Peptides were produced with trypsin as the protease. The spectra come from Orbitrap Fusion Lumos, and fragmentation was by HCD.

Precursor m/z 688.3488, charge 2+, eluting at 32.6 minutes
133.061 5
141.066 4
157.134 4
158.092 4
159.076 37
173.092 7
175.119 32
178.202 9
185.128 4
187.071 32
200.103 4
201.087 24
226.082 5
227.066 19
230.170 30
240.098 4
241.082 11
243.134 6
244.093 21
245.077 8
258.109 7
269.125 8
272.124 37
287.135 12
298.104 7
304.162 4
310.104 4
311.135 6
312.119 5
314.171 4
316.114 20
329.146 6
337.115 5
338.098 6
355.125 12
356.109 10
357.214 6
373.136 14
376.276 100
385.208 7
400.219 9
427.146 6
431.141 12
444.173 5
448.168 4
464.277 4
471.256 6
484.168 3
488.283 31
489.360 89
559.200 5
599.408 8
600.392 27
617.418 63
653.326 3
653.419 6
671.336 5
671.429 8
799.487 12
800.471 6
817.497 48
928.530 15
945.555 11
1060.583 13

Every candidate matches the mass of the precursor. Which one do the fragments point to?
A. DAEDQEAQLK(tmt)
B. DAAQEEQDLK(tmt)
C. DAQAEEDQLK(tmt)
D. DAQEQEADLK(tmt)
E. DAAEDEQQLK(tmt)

Candidate A. b and y ions with a match: 10 for A, 4 for B, 4 for C, 4 for D and 5 for E.

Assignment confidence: firm
Interpreted peaks: 159.076 is a2; 173.092 is internal AE-CO; 187.071 is b2; 200.103 is internal AQ; 201.087 is internal AE; 227.066 is internal ED-H2O; 230.170 is cleaved tag; 240.098 is internal QE-H2O; 244.093 is internal DQ; 245.077 is internal ED; 258.109 is internal QE; 298.104 is b3-H2O; 311.135 is internal QEA-H2O; 316.114 is b3; 329.146 is internal QEA; 355.125 is internal EDQ-H2O; 373.136 is internal EDQ; 376.276 is y1; 431.141 is b4; 444.173 is internal AEDQ; 464.277 is y6-H2O(2+); 489.360 is y2; 559.200 is b5; 599.408 is y3-H2O; 600.392 is y3-NH3; 617.418 is y3; 671.429 is y4-NH3; 799.487 is y5-H2O; 800.471 is y5-NH3; 817.497 is y5; 928.530 is y6-NH3; 945.555 is y6; 1060.583 is y7